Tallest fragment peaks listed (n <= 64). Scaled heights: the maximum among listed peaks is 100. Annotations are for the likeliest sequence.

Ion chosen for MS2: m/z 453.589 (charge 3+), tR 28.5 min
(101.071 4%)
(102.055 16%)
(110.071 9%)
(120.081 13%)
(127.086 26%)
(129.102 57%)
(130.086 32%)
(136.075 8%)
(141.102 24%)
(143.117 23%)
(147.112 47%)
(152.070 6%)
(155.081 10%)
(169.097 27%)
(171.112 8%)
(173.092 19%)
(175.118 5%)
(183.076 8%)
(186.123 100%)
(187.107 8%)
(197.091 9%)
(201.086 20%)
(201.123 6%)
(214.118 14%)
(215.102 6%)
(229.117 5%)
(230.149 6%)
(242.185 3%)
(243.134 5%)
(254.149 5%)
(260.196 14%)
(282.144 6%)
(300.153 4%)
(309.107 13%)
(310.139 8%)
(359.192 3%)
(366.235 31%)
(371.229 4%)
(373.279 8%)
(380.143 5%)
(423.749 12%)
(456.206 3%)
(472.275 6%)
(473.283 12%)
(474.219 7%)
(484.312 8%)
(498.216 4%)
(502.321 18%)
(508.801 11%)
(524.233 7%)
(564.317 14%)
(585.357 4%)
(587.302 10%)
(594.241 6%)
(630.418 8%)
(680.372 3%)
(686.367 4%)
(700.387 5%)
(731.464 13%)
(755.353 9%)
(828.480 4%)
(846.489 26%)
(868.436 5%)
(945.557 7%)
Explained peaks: y_1 at 147.112 | y_2 at 260.196 | y_3 at 373.279 | y_4 at 502.321 | y_5 at 630.418 | y_6 at 731.464 | y_6++ at 366.235 | y_7 at 846.489 | y_7++ at 423.749 | y_8 at 945.557 | y_8++ at 473.283 | y_9++ at 508.801 | b_2 at 214.118 | y_1-H2O at 129.102 | y_1-NH3 at 130.086 | y_2-H2O at 242.185 | y_4-H2O at 484.312 | y_7-H2O at 828.480 | y_10-H2O++ at 564.317 | b_2-NH3 at 197.091 | a_2 at 186.123 | internal AV-CO at 143.117 | internal AV at 171.112 | internal EA-CO at 173.092 | internal EA-H2O at 183.076 | internal VD-CO at 187.107 | internal EA at 201.086 | internal VE-CO at 201.123 | internal VD at 215.102 | internal VE at 229.117 | internal TK at 230.149 | internal EI at 243.134 | internal VEA-H2O at 282.144 | internal VEA at 300.153 | internal TKE at 359.192 | internal KEI at 371.229 | internal TKEI at 472.275 | internal DTKE at 474.219 | Imm-E at 102.055
Top candidate: NVEAVDTKEIIK
Confidence in the match: very high
Mods: none | Calculated mass: 1357.7453 Da | Matched intensity: 73% | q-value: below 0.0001 | Taxon: Phaeodactylum tricornutum | Neutral mass: 1357.745 Da

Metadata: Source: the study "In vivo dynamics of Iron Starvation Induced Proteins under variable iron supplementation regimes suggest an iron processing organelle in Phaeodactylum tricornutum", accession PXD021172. The sample is from Phaeodactylum tricornutum. Sample details: material: cells. Digestion of the proteins employed trypsin. For these measurements the instrument was Q Exactive Plus.